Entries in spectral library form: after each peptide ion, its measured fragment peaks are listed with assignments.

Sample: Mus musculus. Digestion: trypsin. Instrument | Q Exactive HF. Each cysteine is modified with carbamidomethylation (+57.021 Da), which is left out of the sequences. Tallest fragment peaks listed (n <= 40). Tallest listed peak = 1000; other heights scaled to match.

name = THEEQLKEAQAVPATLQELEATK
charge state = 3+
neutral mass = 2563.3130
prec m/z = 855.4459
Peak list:
110.072=324 H immonium
129.102=59 y1-H2O
130.086=43 y1-NH3
169.097=100 internal PA
195.087=110
200.102=54 internal AQ
239.114=485 b2
248.160=45 y2
368.156=60 b3
576.276=44
589.280=44 b10-NH3++
591.821=136 y11-H2O++
597.789=113 b10++
600.829=336 y11++
619.313=53
624.299=44 b11-H2O++
624.806=51 b11-H2O++ isotope
625.258=114 b5
627.339=49
627.780=57
633.307=270 b11++
636.786=48
668.846=155
682.842=153 b12++
738.341=248 b6
755.367=43
782.837=48
818.420=44 y7
846.886=506
1032.550=118 y9
1103.587=42 y10
1135.507=43
1171.506=109
1200.649=1000 y11
1265.604=100 b11
1364.677=134 b12
1370.767=42 y13
1371.614=46
1472.661=162
1573.715=42
Certainty: confident, 99%

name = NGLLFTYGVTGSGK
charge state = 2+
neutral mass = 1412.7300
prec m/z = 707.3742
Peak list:
101.071=51
110.072=43
120.081=150 F immonium
127.051=43
129.102=60 y1-H2O
131.859=39
132.901=40
136.076=146 Y immonium
144.077=67 a2
147.113=43 y1
159.092=60
169.099=38
172.072=389 b2
173.129=63 internal VT-CO
187.108=224 y2-NH3
199.181=54
201.124=70 internal VT
213.354=388
257.161=129 a3
267.145=64 b3-H2O
268.130=76 b3-NH3
285.156=1000 b3
303.952=79
348.188=144 y4
398.240=65 b4
449.237=258 y5
539.353=44
603.354=48
605.327=189 y7
768.387=238 y8
779.455=46
869.439=333 y9
998.489=50 y10-H2O
1016.505=454 y10
1129.592=372 y11
Certainty: confident, 99%